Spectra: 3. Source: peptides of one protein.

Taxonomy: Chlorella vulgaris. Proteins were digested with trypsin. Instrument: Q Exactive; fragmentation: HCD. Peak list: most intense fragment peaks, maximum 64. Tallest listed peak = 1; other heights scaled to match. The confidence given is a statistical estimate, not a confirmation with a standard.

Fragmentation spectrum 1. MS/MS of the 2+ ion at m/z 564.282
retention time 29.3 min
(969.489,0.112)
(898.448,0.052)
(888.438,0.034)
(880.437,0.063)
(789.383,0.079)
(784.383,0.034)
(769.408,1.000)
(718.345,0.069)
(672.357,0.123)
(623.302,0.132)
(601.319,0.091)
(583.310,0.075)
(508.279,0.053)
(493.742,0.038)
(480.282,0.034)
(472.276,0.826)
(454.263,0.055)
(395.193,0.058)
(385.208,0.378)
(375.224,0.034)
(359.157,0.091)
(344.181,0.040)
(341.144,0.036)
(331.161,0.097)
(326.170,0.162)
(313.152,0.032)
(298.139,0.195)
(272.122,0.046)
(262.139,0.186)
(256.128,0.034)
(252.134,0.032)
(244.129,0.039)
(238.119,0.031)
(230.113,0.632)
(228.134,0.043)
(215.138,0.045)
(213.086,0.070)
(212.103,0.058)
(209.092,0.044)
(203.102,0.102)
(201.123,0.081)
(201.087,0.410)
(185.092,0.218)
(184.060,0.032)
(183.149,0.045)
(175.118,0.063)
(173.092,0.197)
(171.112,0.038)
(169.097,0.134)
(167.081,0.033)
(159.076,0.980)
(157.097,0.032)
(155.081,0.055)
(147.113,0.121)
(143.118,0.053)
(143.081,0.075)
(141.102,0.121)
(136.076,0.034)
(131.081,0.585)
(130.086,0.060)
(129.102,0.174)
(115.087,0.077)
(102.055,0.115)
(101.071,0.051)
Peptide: SAAEPAEPLDK (confidence 99%)
Fragment assignments:
y7: 769.41
b2: 159.08
y4: 472.28
b3: 230.11
a2: 131.08
internal-AE: 201.09
y7++: 385.21
internal-AE-CO: 173.09
internal-AEP: 298.14
y2: 262.14
y1-H2O: 129.10
internal-PLD: 326.17
internal-PA: 169.10
internal-PAEPLD: 623.30
y6: 672.36
internal-PA-CO: 141.10
y1: 147.11
immonium E: 102.06
y9: 969.49
a4: 331.16
y5: 601.32
b4: 359.16
internal-AA-CO: 115.09
y5-H2O: 583.31
internal-AA: 143.08
y8-H2O: 880.44
y1-NH3: 130.09
internal-PAEP: 395.19
b3-H2O: 212.10
y4-H2O: 454.26
internal-PAEPL: 508.28
y8: 898.45
internal-AAE: 272.12
y2-H2O: 244.13
b4-H2O: 341.14
y3: 375.22

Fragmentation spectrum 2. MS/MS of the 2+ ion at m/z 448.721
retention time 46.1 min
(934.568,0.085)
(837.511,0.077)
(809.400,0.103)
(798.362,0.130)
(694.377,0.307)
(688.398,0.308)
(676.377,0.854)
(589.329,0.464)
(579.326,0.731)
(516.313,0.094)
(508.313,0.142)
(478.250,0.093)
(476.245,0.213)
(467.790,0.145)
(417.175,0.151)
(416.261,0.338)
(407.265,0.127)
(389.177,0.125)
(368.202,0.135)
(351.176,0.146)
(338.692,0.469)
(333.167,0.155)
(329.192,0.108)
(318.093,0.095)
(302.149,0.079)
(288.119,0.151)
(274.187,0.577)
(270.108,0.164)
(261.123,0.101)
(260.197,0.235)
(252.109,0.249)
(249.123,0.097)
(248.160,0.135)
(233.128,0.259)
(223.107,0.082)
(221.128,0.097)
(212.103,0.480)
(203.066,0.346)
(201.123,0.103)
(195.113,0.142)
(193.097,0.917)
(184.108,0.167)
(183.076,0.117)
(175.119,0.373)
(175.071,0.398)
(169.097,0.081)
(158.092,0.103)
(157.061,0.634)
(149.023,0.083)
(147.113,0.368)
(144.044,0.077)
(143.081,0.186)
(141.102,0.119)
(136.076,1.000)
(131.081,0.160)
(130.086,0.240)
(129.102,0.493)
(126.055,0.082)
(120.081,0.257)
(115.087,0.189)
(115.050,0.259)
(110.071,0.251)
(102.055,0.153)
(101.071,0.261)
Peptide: SDDATFLK (confidence 99%)
Fragment assignments:
y1-H2O: 129.10
a2: 175.07
y1: 147.11
b2: 203.07
y6: 694.38
immonium F: 120.08
y1-NH3: 130.09
y2: 260.20
internal-DAT-H2O: 270.11
internal-DAT: 288.12
y4: 508.31
y3: 407.27
y7: 809.40
b3: 318.09

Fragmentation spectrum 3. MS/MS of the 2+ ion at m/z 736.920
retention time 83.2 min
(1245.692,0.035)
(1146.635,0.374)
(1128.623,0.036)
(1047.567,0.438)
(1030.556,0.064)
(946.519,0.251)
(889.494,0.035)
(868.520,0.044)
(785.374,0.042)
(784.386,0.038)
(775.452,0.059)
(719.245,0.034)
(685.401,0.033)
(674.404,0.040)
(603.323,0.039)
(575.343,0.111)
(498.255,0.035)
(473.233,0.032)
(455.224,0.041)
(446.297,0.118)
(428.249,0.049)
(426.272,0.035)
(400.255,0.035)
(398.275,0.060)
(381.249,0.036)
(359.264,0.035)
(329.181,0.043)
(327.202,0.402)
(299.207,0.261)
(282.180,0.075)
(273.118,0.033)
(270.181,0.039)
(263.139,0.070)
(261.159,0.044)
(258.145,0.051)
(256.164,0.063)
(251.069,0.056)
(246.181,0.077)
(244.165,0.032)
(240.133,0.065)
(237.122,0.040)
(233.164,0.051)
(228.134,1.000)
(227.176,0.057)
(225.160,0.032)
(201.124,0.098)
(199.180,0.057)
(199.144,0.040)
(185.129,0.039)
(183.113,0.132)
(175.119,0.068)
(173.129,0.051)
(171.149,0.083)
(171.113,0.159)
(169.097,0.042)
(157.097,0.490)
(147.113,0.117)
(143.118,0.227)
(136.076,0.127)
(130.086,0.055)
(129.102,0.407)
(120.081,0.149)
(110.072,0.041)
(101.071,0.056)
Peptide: GVAVVTGNTVESIVK (confidence 99%)
Fragment assignments:
b3: 228.13
b2: 157.10
y10: 1047.57
a2: 129.10
b4: 327.20
y11: 1146.64
a4: 299.21
y9: 946.52
internal-VA-CO: 143.12
internal-VA: 171.11
internal-VT-H2O: 183.11
y4: 446.30
y1: 147.11
y5: 575.34
internal-VT: 201.12
internal-VV-CO: 171.15
y2: 246.18
internal-VTG-H2O: 240.13
a5: 398.28
y7: 775.45
y1-NH3: 130.09
internal-VTG: 258.15
internal-VT-CO: 173.13
internal-VV: 199.14
y6: 674.40
internal-VAV: 270.18
y11-H2O: 1128.62
y3: 359.26
b5: 426.27
y8: 889.49
internal-TGN: 273.12

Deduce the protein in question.
Protein disulfide-isomerase (D9Q98_003710, A0A9D4YZ20).

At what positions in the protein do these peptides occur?
SDDATFLK (179-186), SAAEPAEPLDK (367-377), GVAVVTGNTVESIVK (378-392).

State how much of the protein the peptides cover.
34 out of 520 residues (7%).